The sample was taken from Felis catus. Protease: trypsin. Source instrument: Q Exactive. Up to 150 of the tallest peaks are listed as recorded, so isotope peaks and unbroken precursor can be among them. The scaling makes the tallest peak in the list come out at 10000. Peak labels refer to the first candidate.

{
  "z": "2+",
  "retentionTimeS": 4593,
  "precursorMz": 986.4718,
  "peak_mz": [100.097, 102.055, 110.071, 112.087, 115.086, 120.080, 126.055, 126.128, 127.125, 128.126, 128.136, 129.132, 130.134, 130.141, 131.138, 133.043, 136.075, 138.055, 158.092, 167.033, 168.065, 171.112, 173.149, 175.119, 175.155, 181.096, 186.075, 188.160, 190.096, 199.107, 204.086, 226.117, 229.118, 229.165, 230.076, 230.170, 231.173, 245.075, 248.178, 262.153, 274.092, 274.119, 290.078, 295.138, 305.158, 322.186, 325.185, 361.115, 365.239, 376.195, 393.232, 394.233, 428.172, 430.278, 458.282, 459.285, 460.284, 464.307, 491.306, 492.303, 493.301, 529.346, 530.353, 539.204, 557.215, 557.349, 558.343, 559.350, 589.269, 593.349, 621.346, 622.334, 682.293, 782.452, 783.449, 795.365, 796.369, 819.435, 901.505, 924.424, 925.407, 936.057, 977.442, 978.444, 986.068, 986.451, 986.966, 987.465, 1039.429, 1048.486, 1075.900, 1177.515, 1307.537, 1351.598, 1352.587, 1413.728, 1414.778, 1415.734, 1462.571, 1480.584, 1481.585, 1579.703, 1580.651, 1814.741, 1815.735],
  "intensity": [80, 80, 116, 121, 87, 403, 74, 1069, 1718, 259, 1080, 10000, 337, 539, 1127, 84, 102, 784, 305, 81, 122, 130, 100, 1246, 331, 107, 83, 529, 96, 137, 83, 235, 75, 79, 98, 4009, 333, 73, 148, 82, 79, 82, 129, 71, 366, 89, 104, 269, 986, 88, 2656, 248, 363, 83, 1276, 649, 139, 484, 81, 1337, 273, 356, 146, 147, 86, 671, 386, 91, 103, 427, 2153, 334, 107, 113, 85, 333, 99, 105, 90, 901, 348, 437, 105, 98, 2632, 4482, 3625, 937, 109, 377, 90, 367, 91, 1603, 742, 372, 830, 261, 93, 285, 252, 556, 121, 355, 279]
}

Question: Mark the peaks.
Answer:
mz,ion
175.119,y1
322.186,y2
682.293,y5
795.365,y6
924.424,y7
1351.598,y11
393.232,b1
492.303,b2
621.346,b3
819.435,b5
1579.703,b11
158.092,y1-NH3
305.158,y2-NH3
376.195,y3-NH3
365.239,a1
464.307,a2
593.349,a3
171.112,int(PT-CO)
181.096,int(PT-H2O)
199.107,int(PT)
229.118,int(VE)
230.076,int(ND)
245.075,int(DE)
274.119,int(IC[+57.0215])
290.078,int(C[+57.0215]E)
361.115,int(C[+57.0215]EA)
557.215,int(PTNDE)
102.055,imm(E)
112.087,imm(R-NH3)
120.080,imm(F)
133.043,imm(C(cam))
136.075,imm(Y)
230.170,cleaved tag
126.128,reporter ion
127.125,reporter ion
128.126,reporter ion
128.136,reporter ion
129.132,reporter ion
130.134,reporter ion
130.141,reporter ion
131.138,reporter ion
231.173,cleaved tag+i
394.233,b1+i
493.301,b2+i
796.369,y6+i

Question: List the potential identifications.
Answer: {"[+229.1629]-YVEPTNDEIC[+57.0215]EAFR": 0.99}

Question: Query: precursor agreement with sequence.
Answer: Using the theoretical m/z of 986.4696, one obtains an error of +2.2 ppm.

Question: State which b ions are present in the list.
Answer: b1, b2, b3, b5 and b11.

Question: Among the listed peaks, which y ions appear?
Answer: y1, y2, y5, y6, y7 and y11.

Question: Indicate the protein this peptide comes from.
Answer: Vitamin D-binding protein (GC, Q3MHN5, Bos taurus), residues 136 to 149 (shared; other genes: 1).